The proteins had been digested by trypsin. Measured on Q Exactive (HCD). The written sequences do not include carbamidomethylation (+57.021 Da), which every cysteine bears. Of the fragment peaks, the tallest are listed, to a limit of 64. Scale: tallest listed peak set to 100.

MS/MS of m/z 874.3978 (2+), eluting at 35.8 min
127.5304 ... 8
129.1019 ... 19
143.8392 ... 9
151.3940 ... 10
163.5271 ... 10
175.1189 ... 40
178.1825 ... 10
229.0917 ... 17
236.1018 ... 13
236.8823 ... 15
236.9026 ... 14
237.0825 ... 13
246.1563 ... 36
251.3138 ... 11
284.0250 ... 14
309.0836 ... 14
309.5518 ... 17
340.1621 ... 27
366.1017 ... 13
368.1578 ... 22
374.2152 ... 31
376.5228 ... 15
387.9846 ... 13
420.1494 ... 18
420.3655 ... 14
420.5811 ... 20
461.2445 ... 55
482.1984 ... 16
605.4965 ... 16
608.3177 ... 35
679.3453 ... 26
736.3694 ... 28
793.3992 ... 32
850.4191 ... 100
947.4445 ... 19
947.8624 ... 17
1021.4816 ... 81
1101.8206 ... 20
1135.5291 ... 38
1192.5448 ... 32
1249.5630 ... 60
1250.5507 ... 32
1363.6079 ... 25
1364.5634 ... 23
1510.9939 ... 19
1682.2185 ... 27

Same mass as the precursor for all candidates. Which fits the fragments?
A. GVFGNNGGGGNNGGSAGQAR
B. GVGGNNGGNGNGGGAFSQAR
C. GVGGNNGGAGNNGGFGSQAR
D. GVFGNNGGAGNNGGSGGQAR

The answer is GVGGNNGGNGNGGGAFSQAR, option B. Ion matches (b and y): 3 for A, 14 for B, 8 for C and 3 for D.

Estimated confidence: confident
Peak labels: 129.10: a2, 175.12: y1, 229.09: NN internal, 246.16: y2, 368.16: b5-17, 374.22: y3, 461.24: y4, 482.20: b6-17, 608.32: y5, 679.35: y6, 736.37: y7, 793.40: y8, 850.42: y9, 947.44: y10-17, 1021.48: y11, 1135.53: y12, 1192.54: y13, 1249.56: y14, 1363.61: y15